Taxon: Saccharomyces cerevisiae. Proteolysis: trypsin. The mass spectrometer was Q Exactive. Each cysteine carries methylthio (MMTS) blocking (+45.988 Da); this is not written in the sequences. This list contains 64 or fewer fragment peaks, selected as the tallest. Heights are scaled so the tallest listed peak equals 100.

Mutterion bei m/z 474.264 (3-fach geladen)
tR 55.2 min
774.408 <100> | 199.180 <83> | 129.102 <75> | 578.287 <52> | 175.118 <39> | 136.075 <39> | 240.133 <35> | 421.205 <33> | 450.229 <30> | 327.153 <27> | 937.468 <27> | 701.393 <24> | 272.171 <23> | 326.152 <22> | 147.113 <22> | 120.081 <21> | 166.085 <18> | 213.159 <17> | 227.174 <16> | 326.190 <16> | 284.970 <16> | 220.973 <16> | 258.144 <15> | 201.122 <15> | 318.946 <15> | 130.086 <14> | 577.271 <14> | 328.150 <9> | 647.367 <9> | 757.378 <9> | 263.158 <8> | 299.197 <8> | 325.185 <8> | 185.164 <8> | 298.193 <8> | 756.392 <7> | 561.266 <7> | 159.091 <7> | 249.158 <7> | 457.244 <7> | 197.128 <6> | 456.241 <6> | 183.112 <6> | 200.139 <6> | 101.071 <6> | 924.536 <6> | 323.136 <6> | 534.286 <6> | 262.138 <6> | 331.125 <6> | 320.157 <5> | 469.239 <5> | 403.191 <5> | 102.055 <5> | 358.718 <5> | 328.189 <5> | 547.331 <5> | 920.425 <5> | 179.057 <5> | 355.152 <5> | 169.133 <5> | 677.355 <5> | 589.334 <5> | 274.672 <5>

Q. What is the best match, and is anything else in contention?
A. LIEKYPVQTSSR
Posterior probability: 99%
Alternatives: none in contention

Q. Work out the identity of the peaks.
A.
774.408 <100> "y7" | 199.180 <83> "a2" | 129.102 <75> "none" | 578.287 <52> "y5" | 175.118 <39> "y1" | 136.075 <39> "Y immonium" | 240.133 <35> "int(EK-H2O)" | 421.205 <33> "int(EKY)" | 450.229 <30> "y4" | 327.153 <27> "none" | 937.468 <27> "y8" | 701.393 <24> "none" | 272.171 <23> "none" | 326.152 <22> "none" | 147.113 <22> "none" | 120.081 <21> "none" | 166.085 <18> "none" | 213.159 <17> "none" | 227.174 <16> "b2" | 326.190 <16> "none" | 284.970 <16> "none" | 220.973 <16> "none" | 258.144 <15> "int(EK)" | 201.122 <15> "none" | 318.946 <15> "none" | 130.086 <14> "none" | 577.271 <14> "none" | 328.150 <9> "none" | 647.367 <9> "b5" | 757.378 <9> "y7-NH3" | 263.158 <8> "none" | 299.197 <8> "none" | 325.185 <8> "int(PVQ)" | 185.164 <8> "none" | 298.193 <8> "none" | 756.392 <7> "y7-H2O" | 561.266 <7> "y5-NH3" | 159.091 <7> "none" | 249.158 <7> "none" | 457.244 <7> "none" | 197.128 <6> "int(PV)" | 456.241 <6> "none" | 183.112 <6> "none" | 200.139 <6> "none" | 101.071 <6> "Q immonium" | 924.536 <6> "none" | 323.136 <6> "none" | 534.286 <6> "int(IEKY)" | 262.138 <6> "none" | 331.125 <6> "none" | 320.157 <5> "none" | 469.239 <5> "y8^2" | 403.191 <5> "none" | 102.055 <5> "E immonium" | 358.718 <5> "none" | 328.189 <5> "none" | 547.331 <5> "none" | 920.425 <5> "none" | 179.057 <5> "none" | 355.152 <5> "none" | 169.133 <5> "int(PV-CO)" | 677.355 <5> "y6" | 589.334 <5> "none" | 274.672 <5> "none"